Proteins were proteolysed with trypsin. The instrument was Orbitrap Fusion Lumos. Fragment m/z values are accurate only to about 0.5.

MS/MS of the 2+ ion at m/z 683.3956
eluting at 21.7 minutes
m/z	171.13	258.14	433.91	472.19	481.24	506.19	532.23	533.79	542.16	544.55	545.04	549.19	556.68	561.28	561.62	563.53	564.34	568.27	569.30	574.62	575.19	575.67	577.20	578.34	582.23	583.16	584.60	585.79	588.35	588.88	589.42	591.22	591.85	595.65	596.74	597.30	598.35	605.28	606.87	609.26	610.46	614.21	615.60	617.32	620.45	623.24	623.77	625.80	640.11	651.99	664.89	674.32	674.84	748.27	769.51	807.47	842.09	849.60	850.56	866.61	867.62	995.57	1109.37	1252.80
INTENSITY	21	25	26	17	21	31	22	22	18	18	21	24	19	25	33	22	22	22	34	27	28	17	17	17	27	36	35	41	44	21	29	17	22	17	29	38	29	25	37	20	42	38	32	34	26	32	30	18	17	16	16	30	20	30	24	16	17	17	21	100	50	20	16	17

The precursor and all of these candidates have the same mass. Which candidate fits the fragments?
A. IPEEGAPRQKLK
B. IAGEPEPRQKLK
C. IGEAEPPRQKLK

Answer C: IGEAEPPRQKLK. The counts of b and y ions that match are 6 for A, 7 for B and 11 for C.

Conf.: almost certain
Peak identities:
y6	769.51
y7	866.61
y7(2+)	433.91
y8	995.57
y9(2+)	533.79
y11	1252.80
b2	171.13
b6	597.30
b8	850.56
b11(2+)	610.46
y7-NH3	849.60
a5	472.19
prec-H2O(2+)	674.32
y7 isotope	867.62